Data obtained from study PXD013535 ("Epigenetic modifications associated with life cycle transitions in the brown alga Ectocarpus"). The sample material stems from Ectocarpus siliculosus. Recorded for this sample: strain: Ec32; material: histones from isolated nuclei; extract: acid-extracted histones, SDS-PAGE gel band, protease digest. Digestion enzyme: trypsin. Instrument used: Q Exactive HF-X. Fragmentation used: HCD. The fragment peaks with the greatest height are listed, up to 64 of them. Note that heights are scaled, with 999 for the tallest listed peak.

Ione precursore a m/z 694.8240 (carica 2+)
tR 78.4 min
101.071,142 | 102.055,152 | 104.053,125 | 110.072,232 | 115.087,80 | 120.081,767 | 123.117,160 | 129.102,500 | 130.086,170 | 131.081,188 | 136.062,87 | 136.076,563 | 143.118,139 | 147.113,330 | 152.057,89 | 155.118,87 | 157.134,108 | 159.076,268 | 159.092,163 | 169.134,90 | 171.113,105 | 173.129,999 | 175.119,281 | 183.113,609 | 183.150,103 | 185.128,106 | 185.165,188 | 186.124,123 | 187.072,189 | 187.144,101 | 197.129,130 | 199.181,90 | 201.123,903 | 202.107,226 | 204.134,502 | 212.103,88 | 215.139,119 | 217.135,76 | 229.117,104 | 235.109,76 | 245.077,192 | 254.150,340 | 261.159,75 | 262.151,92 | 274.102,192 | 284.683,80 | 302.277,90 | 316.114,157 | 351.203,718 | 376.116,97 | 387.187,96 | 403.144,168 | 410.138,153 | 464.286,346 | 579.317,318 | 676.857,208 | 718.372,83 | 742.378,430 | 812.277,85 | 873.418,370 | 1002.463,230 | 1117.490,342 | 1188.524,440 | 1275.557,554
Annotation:
mz,ion
147.113,y_1
204.134,y_2
351.203,y_3
464.286,y_4
579.317,y_5
742.378,y_6
873.418,y_7
1002.463,y_8
1117.490,y_9
1188.524,y_10
1275.557,y_11
201.123,b_2
387.187,b_4
129.102,y_1-H2O
130.086,y_1-NH3
186.124,y_2-H2O
183.113,b_2-H2O
254.150,b_3-H2O
173.129,a_2
131.081,int(SA-CO)
159.076,int(SA)
187.072,int(AD)
229.117,int(DI)
245.077,int(DE)
261.159,int(IF)
274.102,int(SAD)
316.114,int(ADE)
376.116,int(DEM)
403.144,int(SADE)
410.138,int(MYD)
102.055,E immonium
104.053,M immonium
120.081,F immonium
136.076,Y immonium
Top hit: ISADEMYDIFGK (confident, 99%)
PTMs: none; Calculated mass: 1387.6330 Da; Precursor mass error: +0.3 ppm; Explained intensity: 76%; Backbone bonds with an ion: 11 of 11; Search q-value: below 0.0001; Taxon: Ectocarpus siliculosus; Neutral mass: 1387.633 Da